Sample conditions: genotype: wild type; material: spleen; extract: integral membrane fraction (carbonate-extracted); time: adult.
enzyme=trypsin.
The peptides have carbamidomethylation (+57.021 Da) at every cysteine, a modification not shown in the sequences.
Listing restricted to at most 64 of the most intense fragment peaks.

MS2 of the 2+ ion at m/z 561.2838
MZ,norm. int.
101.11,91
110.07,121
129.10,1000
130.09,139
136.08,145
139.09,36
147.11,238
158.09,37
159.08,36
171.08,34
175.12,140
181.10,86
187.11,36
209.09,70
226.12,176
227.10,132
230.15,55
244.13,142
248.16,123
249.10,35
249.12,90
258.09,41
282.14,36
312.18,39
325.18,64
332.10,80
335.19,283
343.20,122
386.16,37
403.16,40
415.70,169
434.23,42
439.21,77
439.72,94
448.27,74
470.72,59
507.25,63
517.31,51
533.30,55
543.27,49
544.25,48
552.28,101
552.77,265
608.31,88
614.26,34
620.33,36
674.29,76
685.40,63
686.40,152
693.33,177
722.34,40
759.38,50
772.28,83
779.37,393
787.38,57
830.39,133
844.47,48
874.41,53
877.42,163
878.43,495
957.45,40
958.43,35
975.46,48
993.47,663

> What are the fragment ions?
147.11 y1; 248.16 y2; 335.19 y3; 448.27 y4; 608.31 y5; 722.34 y6; 779.37 y7; 878.43 y8; 439.72 y8 2+; 993.47 y9; 244.13 b2; 343.20 b3; 674.29 b6; 787.38 b7; 874.41 b8; 975.46 b9; 129.10 y1-H2O; 130.09 y1-NH3; 230.15 y2-H2O; 226.12 b2-H2O; 227.10 b2-NH3; 325.18 b3-H2O; 249.12 b5-NH3 2+; 957.45 b9-H2O; 958.43 b9-NH3; 101.11 a1; 759.38 a7; 552.28 p-H2O 2+; 552.77 p-NH3 2+; 332.10 internal GNC

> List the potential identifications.
* KDVGNCISTK | high, 99%

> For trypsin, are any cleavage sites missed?
The count is 1, after K1.